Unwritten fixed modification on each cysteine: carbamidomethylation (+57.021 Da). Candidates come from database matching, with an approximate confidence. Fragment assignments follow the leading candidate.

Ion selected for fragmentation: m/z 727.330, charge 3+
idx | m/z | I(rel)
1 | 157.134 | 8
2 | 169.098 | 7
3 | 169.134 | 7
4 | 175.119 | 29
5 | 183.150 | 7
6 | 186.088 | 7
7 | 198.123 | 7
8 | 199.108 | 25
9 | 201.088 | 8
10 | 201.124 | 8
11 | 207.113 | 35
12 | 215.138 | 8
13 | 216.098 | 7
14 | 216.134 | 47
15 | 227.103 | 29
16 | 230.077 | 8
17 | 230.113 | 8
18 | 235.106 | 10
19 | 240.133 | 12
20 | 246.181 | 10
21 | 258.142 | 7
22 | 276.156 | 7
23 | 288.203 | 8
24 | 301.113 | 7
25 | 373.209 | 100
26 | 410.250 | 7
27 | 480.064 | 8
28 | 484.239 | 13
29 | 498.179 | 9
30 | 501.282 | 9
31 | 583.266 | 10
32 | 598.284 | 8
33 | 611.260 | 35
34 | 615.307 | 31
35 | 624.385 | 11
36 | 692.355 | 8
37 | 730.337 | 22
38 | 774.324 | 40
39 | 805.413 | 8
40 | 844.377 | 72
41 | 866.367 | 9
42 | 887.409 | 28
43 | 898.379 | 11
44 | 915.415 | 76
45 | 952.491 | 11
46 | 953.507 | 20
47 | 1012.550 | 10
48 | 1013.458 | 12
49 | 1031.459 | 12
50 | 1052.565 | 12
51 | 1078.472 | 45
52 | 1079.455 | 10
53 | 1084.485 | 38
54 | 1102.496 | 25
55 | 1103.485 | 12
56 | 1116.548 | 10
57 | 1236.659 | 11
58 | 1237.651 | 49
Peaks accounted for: 276.156 y_2 +EK, 373.209 y_3 +P, 615.307 y_5 +NQ, 730.337 y_6 +D, 844.377 y_7 +N, 915.415 y_8 +A, 1078.472 y_9 +Y, 201.088 b_2 +AE, 498.179 b_4 +CH, 611.260 b_5 +L, 774.324 b_6 +Y, 887.409 b_7 +L, 1031.459 b_9 +GS, 1102.496 b_10 +A, 258.142 y_2-H2O, 484.239 y_4-NH3, 598.284 y_5-NH3, 1013.458 b_9-H2O, 1084.485 b_10-H2O, 583.266 a_5, 186.088 AN internal, 199.108 PE-CO internal, 207.113 AY-CO internal, 216.098 GSA internal, 227.103 PE internal, 230.077 ND internal, 235.106 AY internal, 301.113 AND internal
Match: AECHLYLGSAYANDNQPEK [0.99]
Modifications: only the fixed ones; Monoisotopic mass: 2178.9640 Da; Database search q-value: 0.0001; Protein match: FHA domain/tetratricopeptide repeat protein (MXAN_5591, Q1D0U3); Position in protein: 523-541; Species: Myxococcus xanthus; Measured neutral mass: 2178.968 Da

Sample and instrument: The sample comes from Myxococcus xanthus DK 1622. Sample conditions: strain: DK1622 derivative. The protease used was trypsin. Acquired on Q Exactive.